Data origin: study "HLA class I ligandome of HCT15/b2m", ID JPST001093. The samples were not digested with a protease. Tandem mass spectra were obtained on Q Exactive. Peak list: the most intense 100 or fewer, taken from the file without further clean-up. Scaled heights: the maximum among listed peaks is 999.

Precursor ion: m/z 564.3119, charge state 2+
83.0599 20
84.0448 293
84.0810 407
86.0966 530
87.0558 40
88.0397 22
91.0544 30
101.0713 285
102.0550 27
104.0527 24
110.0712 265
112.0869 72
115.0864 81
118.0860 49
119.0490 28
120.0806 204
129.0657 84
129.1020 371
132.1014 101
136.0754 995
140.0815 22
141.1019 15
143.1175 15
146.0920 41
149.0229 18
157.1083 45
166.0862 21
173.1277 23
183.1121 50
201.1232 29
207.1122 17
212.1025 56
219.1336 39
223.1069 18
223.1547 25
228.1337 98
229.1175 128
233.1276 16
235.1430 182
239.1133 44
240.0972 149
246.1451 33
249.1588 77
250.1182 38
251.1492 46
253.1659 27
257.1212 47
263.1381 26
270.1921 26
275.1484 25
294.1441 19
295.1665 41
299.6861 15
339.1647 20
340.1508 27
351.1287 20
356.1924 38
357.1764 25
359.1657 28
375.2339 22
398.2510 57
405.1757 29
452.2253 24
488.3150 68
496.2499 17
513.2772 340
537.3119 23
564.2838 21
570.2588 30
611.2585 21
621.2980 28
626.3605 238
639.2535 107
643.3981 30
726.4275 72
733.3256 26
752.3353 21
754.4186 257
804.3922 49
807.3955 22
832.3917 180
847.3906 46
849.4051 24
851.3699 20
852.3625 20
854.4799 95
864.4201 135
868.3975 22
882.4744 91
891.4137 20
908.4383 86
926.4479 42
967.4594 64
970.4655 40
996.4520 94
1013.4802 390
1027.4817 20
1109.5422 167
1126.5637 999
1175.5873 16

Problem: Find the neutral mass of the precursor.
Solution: M = (m/z − 1.00728) × 2 = 1126.609 Da.

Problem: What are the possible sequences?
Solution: RLQDLQQQV
Probability correct: 0.99

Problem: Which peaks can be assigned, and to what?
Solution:
* 84.0448 = Imm-Q-NH3
* 86.0966 = Imm-L/I
* 88.0397 = Imm-D
* 101.0713 = Imm-Q
* 112.0869 = Imm-R-NH3
* 118.0860 = y1
* 228.1337 = y2-H2O
* 229.1175 = y2-NH3
* 246.1451 = y2
* 253.1659 = b2-NH3
* 270.1921 = b2
* 356.1924 = y3-H2O
* 357.1764 = y3-NH3
* 398.2510 = b3
* 496.2499 = b4-NH3
* 513.2772 = b4
* 626.3605 = b5
* 726.4275 = a6
* 754.4186 = b6
* 854.4799 = a7
* 882.4744 = b7

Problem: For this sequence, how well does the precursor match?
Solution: With a calculated m/z of 564.3120, the error comes to -0.2 ppm.

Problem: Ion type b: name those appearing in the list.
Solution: b2, b3, b4, b5, b6 and b7.